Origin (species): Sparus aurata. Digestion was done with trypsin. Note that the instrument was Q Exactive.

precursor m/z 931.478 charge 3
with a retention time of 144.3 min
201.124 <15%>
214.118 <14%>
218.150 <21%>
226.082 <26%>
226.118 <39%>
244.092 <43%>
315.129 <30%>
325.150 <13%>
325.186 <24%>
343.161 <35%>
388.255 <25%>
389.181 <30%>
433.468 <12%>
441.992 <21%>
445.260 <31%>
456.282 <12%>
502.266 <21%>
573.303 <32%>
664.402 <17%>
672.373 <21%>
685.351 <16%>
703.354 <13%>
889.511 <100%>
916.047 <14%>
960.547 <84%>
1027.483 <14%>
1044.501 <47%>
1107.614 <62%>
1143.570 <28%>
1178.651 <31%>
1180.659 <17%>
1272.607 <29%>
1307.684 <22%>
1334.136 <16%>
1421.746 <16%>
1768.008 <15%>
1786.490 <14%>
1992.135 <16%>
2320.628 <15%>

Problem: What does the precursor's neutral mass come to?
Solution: Evaluating 3 × (m/z − 1.00728) gives 2791.412 Da.

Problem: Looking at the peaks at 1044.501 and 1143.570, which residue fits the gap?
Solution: For a gap of 99.069, the match is valine (V), with residue mass 99.068.

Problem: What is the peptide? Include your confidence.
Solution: AGLTLNDMDLVEVNEAFAPQYLAVAK
Assignment confidence: confident
Other candidates: none found

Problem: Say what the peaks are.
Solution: [(889.51, "y8"), (960.55, "y9"), (1107.61, "y10"), (1044.50, "b10"), (244.09, "NE internal"), (226.12, "PQ internal"), (343.16, "LND internal"), (573.30, "PQYLA internal"), (445.26, "y8 2+"), (1178.65, "y11"), (315.13, "NEA internal"), (389.18, "PQY internal"), (1272.61, "b12"), (1143.57, "b11"), (226.08, "NE-H2O internal"), (388.26, "y4"), (325.19, "b4-H2O"), (1307.68, "y12"), (218.15, "y2"), (502.27, "PQYL internal"), (672.37, "PQYLAV internal"), (664.40, "y6"), (1421.75, "y13"), (685.35, "b7"), (201.12, "y2-NH3"), (1027.48, "b10-NH3"), (214.12, "VN internal"), (456.28, "b5")]

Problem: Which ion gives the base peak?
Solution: The peak at m/z 889.511 belongs to y8, i.e. the last 8 residues (PQYLAVAK), charge 1+.

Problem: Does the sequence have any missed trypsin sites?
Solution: None.

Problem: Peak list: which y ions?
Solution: y2, y4, y6, y8, y9, y10, y11, y12 and y13.

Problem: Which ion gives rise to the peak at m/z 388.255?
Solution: For m/z 388.255, the assignment is y4: the last 4 residues (AVAK), charge 1+.